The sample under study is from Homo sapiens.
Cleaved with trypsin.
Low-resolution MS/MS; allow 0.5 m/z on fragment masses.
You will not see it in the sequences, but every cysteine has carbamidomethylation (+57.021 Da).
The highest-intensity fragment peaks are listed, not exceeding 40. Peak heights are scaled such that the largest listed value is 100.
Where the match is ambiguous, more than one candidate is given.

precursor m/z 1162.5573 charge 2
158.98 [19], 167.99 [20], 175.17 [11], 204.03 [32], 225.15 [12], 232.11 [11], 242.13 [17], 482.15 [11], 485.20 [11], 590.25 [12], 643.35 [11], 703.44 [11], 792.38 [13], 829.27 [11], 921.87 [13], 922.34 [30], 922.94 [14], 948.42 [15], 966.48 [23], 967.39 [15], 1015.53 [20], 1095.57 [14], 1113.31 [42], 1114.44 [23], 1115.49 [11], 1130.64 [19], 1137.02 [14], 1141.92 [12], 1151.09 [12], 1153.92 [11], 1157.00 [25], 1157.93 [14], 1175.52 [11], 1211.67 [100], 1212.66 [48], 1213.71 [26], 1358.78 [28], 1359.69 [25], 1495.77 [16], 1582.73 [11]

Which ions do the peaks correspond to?
  175.17 y1
  232.11 y2
  590.25 y5
  703.44 y6
  1015.53 y10
  1211.67 y12
  1358.78 y13
  1495.77 y14
  1582.73 y15
  792.38 y15++
  922.34 y17++
  158.98 b2
  482.15 b4
  829.27 b7
  966.48 b8
  1113.31 b9
  948.42 b8-H2O
  1095.57 b9-H2O
  967.39 b8 iso1
  1212.66 y12 iso1
  1359.69 y13 iso1

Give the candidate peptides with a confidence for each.
* SAYCPYSHFPVGAALLTQEGR | near certain, 99%